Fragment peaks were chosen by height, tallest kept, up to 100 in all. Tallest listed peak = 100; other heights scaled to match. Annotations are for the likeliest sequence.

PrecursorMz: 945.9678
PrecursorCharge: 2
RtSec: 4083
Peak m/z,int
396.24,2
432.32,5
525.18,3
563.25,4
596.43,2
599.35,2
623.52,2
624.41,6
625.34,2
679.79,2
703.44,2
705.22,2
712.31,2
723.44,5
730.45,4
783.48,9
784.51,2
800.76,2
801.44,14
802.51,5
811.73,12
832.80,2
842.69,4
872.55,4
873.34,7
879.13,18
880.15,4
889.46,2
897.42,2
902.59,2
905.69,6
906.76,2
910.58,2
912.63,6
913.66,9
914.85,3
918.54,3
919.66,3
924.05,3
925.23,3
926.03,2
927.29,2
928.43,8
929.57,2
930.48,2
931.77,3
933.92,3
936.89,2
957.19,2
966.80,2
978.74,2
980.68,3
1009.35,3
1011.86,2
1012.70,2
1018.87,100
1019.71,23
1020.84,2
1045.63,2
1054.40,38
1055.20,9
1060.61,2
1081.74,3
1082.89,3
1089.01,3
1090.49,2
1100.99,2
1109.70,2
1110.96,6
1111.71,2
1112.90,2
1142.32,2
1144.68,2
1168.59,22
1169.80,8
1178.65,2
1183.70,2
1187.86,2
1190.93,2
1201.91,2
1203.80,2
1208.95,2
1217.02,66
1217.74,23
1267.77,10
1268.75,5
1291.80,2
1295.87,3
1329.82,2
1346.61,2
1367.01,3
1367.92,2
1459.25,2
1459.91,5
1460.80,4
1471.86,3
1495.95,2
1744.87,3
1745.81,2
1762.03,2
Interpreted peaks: y4 at 432.32, y9 at 1081.74, y10 +S at 1168.59, y11 +V at 1267.77, b5 at 525.18, b6 +V at 624.41, b7 +V at 723.44, b10 +SDE at 1054.40, b11 +E at 1183.70, b12 +Y at 1346.61, b16 at 1744.87, b6 isotope at 625.34, b10 isotope at 1055.20, y11 isotope at 1268.75, b16 isotope at 1745.81
Interpretation: (pyro)-QNGIEVVSDEEYLSVVK [0.99]
Modified residues: cyclisation to pyroglutamate on the N-terminus
Chemical formula: C83H131N19O31
Calculated mass: 1889.9258 Da
Mass error: -2.5 ppm
Bonds covered: 9 of 16
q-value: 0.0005
Residues whose order the peaks leave open: Q1-E5, D9-E10, S14-V16

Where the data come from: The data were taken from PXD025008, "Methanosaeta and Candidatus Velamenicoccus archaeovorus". Differential ultracentrifugation (10 000 S and 100 S), protein extraction, SDS-PAGE with 10 slices per lane, in-gel trypsin digestion, C18 ZipTip cleanup, Easy-nLC II nano-HPLC with LTQ Orbitrap Velos MS/MS. Sample details: run type: fraction series; organism: Methanosaeta and Candidatus Velamenicoccus archaeovorus (enrichment culture); material: cells; medium: methanogenic medium with limonene as carbon source; fraction: gel slice 10. Cleavage enzyme: trypsin. Which instrument and fragmentation? LTQ Orbitrap Velos and CID. Low-resolution MS/MS; allow 0.5 m/z on fragment masses.